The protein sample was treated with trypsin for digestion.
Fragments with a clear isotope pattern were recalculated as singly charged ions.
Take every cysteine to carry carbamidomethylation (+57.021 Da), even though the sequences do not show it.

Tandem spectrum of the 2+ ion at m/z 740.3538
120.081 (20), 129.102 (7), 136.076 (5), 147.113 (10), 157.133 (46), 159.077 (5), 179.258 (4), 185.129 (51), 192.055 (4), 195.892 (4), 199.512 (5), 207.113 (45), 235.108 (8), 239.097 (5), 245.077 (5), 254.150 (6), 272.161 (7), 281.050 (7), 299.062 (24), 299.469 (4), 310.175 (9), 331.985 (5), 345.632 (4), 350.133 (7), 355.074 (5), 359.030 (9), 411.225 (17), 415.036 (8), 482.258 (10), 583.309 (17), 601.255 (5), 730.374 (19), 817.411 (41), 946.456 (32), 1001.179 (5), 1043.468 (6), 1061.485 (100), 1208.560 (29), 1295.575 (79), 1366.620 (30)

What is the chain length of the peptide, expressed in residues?
A total of 13 residues.

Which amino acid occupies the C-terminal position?
Lysine [K].

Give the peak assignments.
147.113,y1+ +K
310.175,y2+ +Y
411.225,y3+ +T
482.258,y4+ +A
583.309,y5+ +T
730.374,y6+ +F
817.411,y7+ +S
946.456,y8+ +E
1061.485,y9+ +D
1208.560,y10+ +F
1295.575,y11+ +S
1366.620,y12+ +A
185.129,b2+ +IA
272.161,b3+ +S
129.102,y1-H2O+
1043.468,y9-H2O+
254.150,b3-H2O+
157.133,a2+
159.077,AS internal
207.113,SF-CO internal
235.108,SF internal
245.077,DE internal
350.133,SFD internal
120.081,imm. F
136.076,imm. Y

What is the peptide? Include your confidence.
IASFDESFTATYK, 99%